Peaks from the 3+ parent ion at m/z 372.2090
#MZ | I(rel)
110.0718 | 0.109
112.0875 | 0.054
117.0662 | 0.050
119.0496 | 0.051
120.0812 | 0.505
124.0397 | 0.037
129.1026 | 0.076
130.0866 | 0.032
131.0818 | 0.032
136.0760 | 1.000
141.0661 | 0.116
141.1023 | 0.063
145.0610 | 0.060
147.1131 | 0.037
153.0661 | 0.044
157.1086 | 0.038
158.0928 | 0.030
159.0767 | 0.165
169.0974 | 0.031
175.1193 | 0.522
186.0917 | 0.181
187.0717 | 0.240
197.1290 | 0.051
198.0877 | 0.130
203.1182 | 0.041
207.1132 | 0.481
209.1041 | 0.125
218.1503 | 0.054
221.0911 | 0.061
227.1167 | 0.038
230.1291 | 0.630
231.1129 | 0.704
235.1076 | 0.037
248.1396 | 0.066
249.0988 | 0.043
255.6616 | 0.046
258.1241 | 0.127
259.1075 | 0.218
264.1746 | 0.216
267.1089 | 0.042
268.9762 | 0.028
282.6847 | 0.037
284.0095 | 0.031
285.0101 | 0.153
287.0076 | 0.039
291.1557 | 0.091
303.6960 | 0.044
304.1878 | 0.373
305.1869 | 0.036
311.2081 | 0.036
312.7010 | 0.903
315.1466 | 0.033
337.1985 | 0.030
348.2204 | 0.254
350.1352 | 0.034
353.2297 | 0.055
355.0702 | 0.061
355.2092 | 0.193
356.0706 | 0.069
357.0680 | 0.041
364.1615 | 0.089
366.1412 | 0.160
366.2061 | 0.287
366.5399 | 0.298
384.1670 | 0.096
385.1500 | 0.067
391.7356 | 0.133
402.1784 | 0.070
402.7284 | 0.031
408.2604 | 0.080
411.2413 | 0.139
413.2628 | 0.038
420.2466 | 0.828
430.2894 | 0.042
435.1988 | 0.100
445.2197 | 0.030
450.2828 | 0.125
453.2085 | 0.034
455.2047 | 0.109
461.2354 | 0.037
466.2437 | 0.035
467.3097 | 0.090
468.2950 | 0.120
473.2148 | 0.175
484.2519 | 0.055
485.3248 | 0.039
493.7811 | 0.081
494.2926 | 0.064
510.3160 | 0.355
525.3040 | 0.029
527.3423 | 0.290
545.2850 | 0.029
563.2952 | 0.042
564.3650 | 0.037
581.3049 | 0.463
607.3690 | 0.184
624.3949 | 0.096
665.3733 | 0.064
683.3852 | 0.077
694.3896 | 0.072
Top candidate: QFGSAPPVRR - 99%
Modifications: none
Formula: C49H79N17O13
Calculated monoisotopic mass: 1113.6043 Da
Share of listed intensity explained: 50%
Protein: Serine/threonine-protein kinase 40 (STK40, Q8N2I9)
Taxon: Homo sapiens
Residues the ladder does not order: V8-R9
Peak assignments: {"175.1193": "y(1)", "430.2894": "y(3)", "527.3423": "y(4)", "264.1746": "y(4) 2+", "624.3949": "y(5)", "312.7010": "y(5) 2+", "348.2204": "y(6) 2+", "391.7356": "y(7) 2+", "420.2466": "y(8) 2+", "493.7811": "y(9) 2+", "157.1086": "y(1)-H2O", "158.0928": "y(1)-NH3", "413.2628": "y(3)-NH3", "510.3160": "y(4)-NH3", "255.6616": "y(4)-NH3 2+", "607.3690": "y(5)-NH3", "304.1878": "y(5)-NH3 2+", "411.2413": "y(8)-H2O 2+", "258.1241": "b(2)-H2O", "259.1075": "b(2)-NH3", "315.1466": "b(3)-H2O", "402.1784": "b(4)-H2O", "473.2148": "b(5)-H2O", "248.1396": "a(2)", "366.2061": "parent-H2O 3+", "117.0662": "internal GS-CO", "131.0818": "internal SA-CO", "141.0661": "internal SA-H2O", "141.1023": "internal AP-CO", "145.0610": "internal GS", "159.0767": "internal SA", "169.0974": "internal AP", "197.1290": "internal PV", "353.2297": "internal PVR", "450.2828": "internal PPVR", "112.0875": "imm. R-NH3", "120.0812": "imm. F", "366.5399": "parent-H2O 3+ isotope"}

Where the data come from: The sample was sourced from Homo sapiens. Enzyme used for proteolysis: trypsin. Fragmented using HCD.